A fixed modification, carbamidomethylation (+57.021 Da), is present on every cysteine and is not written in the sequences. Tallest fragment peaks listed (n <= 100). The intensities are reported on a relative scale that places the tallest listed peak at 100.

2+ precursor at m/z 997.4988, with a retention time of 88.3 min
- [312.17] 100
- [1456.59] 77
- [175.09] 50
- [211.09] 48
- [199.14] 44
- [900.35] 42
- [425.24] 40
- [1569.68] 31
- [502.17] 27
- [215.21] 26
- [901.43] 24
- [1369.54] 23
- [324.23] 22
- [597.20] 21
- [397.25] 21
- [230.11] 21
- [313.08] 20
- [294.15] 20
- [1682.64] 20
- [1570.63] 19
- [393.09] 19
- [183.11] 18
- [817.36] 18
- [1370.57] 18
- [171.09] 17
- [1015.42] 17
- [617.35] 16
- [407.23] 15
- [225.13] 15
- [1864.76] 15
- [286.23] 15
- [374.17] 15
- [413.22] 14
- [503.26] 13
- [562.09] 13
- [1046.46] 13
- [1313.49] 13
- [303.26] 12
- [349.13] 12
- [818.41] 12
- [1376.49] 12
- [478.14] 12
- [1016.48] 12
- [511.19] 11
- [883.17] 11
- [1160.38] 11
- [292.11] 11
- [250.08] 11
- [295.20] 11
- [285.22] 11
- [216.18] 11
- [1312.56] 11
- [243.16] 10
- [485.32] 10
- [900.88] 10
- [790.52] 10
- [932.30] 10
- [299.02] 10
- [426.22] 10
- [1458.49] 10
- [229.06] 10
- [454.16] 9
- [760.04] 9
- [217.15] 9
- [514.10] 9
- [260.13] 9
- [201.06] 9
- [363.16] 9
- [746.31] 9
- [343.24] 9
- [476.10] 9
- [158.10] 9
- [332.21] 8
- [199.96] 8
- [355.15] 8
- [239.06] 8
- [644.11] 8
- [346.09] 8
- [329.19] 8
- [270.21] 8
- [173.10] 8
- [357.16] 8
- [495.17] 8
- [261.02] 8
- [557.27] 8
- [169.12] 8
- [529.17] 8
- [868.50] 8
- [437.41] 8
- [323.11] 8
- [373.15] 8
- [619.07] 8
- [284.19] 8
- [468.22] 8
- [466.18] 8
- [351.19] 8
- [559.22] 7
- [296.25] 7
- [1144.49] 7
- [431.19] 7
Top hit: TPLIISGPAEDSSEMYKR, 0.99
Formula: C86H140N22O30S
Monoisotopic mass: 1992.9826 Da
Explained intensity: 43%
Bond coverage: 13 of 17
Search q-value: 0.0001
Observed mass: 1992.983 Da
Residues whose order the peaks leave open: T1-P2, P8-A9, S12-E14
What each peak is: {"312.17": "b3", "1456.59": "y13", "175.09": "y1", "199.14": "b2", "900.35": "y7", "425.24": "b4", "1569.68": "y14", "1369.54": "y12", "597.20": "y4", "397.25": "a4", "294.15": "b3-H2O", "1682.64": "y15", "1570.63": "y14 13C", "1370.57": "y12 13C", "171.09": "a2", "1015.42": "y8", "407.23": "b4-H2O", "303.26": "y2", "1016.48": "y8 13C", "285.22": "y2-H2O", "1312.56": "y11", "426.22": "b4 13C", "158.10": "y1-NH3", "284.19": "a3", "466.18": "y3", "1144.49": "y9"}

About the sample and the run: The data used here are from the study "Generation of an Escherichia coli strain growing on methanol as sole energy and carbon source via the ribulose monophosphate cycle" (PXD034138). Source species: Escherichia coli. Recorded for this sample: material: cells. Enzyme used for proteolysis: trypsin. MS/MS acquired on Orbitrap Fusion Lumos. The fragment scans are low resolution (about ±0.5 m/z).